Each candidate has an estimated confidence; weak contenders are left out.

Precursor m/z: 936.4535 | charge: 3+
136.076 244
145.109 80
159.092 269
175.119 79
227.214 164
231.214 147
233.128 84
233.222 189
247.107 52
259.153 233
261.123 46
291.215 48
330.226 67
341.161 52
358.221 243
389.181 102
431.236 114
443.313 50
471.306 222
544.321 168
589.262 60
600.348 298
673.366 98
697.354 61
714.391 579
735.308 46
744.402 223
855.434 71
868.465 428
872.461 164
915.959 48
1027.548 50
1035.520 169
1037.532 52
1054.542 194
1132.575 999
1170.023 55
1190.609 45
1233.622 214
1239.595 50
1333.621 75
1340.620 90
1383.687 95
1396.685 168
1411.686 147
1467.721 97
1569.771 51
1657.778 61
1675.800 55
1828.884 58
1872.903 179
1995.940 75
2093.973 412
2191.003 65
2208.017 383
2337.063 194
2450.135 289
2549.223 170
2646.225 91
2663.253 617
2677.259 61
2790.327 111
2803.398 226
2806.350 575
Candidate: unassigned
Precursor neutral mass: 2806.339 Da

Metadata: Sampled organism(s): Neisseria gonorrhoeae. Conditions of this sample: material: cells; medium: GC agar; time: 20 h growth; extract: whole-cell lysate, tryptic peptides; itraq channels: reference strain ATCC 49226 (114) and three cephalosporin-resistant clinical isolates (115, 116, 117). enzyme=trypsin. Which instrument? Q Exactive.